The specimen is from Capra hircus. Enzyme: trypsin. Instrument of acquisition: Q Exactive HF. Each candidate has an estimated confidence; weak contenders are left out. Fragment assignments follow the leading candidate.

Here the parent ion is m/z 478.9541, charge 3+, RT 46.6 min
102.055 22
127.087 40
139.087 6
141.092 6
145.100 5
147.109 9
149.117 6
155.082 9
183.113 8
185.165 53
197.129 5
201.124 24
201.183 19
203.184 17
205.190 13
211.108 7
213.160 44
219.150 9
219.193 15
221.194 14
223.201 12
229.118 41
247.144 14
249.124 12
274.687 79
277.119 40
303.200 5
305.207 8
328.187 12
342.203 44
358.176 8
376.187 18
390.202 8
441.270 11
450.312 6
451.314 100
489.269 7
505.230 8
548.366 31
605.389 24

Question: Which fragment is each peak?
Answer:
y1 +K(itraq8) 451.31
y2 +P 548.37
y2^2 274.69
y3 +G 605.39
y3^2 303.20
b2 +IV 213.16
b3 +E 342.20
b4 +V 441.27
a2 185.17
int GP-28 127.09
int GP 155.08
int VE-28 201.12
int VE-18 211.11
int VF-28 219.15
int VE 229.12
int VF 247.14
int FE-28 249.12
int FE 277.12
int VEV 328.19
int EVF-18 358.18
int EVF 376.19
int FEI 390.20
int VFEI 489.27
int EVFE 505.23
imm E 102.06

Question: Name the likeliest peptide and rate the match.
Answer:
1) IVEVFEIGPK(itraq8) (high, 99%)

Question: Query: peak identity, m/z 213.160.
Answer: The ion at m/z 213.160 is b2, corresponding to the first 2 residues (IV), charge 1+.

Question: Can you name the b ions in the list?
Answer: b2, b3 and b4.